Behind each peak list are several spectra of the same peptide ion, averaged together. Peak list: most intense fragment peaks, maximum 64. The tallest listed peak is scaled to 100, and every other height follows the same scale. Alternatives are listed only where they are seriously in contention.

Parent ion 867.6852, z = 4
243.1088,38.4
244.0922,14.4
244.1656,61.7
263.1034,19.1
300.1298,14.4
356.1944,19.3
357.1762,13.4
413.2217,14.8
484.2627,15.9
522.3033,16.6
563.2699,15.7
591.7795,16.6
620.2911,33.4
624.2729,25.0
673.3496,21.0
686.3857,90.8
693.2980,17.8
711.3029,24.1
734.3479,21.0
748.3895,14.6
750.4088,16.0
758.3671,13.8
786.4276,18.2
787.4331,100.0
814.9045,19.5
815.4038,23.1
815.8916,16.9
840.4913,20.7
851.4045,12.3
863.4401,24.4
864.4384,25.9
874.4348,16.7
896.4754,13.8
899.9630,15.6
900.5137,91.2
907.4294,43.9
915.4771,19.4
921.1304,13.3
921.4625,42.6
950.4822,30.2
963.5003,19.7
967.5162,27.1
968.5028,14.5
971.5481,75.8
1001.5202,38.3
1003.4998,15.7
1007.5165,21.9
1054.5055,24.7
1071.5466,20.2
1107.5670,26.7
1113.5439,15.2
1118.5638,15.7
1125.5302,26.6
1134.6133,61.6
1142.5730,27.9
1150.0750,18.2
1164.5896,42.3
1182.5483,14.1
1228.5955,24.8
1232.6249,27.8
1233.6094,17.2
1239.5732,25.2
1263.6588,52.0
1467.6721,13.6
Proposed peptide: NQGLFFPHDLPEFSLTEIDEM[Oxidation]LKLDFVTR (high)
Molecular formula: C159H239N37O48S
Calculated monoisotopic mass: 3466.7119 Da
Bond coverage: 10 of 28
Protein: Threonine synthase (thrC, P00934)
Protein's organism: Escherichia coli
Order not fixed by the main ion series: L4-F6, P7-L10, P11-F13, S14-L15, T16-E17, I18-K23, L24-D25, F26-R29
Ion assignments:
- 243.11: b2
- 300.13: b3
- 522.30: y4
- 748.39: y12 2+
- 750.41: y6
- 863.44: y14 2+
- 921.13: y23 3+
- 921.46: y23 3+ M+1
- 963.50: y16 2+
- 1118.56: y28 3+
- 1150.08: y19 2+

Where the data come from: Origin (species): Escherichia coli. Fragmentation technique: HCD.